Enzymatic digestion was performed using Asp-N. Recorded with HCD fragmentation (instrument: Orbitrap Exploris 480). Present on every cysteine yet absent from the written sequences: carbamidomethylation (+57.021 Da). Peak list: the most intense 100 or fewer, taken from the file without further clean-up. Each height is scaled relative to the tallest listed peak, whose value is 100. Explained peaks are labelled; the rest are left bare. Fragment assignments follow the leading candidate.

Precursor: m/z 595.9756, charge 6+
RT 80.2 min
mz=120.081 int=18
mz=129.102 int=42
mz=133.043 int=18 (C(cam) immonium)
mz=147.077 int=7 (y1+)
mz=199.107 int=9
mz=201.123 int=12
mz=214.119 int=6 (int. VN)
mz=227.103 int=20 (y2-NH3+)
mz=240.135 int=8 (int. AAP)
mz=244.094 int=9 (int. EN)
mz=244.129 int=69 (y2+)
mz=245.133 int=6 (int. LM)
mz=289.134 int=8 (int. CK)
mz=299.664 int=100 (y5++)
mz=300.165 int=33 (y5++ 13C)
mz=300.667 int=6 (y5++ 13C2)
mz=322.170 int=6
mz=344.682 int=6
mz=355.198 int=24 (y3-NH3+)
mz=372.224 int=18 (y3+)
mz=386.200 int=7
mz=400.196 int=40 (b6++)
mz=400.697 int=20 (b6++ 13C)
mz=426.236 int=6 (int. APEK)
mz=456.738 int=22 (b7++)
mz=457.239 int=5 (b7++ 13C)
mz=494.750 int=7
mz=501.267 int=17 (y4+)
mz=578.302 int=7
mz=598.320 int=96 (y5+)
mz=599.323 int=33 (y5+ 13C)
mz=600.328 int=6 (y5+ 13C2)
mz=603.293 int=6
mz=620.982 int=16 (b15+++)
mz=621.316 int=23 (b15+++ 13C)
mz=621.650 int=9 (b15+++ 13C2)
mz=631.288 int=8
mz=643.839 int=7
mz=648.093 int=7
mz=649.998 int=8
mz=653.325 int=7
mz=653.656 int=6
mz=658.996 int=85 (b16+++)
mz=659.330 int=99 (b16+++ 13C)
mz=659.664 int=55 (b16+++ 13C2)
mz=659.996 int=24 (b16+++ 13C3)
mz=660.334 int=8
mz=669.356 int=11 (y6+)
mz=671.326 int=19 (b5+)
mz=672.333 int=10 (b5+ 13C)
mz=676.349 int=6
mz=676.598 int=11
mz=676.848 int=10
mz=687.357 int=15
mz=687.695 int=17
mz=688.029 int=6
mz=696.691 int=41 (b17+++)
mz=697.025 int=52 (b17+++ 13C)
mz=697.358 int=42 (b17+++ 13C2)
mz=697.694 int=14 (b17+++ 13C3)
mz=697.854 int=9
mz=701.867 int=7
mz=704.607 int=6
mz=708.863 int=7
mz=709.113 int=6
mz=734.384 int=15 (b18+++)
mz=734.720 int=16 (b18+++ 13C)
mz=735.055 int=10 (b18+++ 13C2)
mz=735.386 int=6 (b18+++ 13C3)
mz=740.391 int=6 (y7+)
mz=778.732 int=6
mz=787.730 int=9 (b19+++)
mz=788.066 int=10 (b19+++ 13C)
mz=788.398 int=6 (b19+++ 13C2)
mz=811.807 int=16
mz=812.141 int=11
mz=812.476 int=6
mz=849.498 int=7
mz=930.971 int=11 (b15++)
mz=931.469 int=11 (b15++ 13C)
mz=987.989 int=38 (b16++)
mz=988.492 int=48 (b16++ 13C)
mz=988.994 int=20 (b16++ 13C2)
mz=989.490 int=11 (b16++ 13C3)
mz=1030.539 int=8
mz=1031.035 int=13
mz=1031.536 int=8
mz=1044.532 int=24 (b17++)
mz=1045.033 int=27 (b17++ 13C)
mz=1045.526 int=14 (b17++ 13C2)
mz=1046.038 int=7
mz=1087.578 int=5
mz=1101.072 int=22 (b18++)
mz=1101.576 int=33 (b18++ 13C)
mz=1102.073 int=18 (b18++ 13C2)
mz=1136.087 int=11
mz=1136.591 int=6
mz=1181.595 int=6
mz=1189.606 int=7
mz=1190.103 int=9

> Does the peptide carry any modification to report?
Modifications to report: none.

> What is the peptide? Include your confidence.
DRVYHQLMGHRPQLENLLCKVNEAAPEKPQ
Conf.: 99%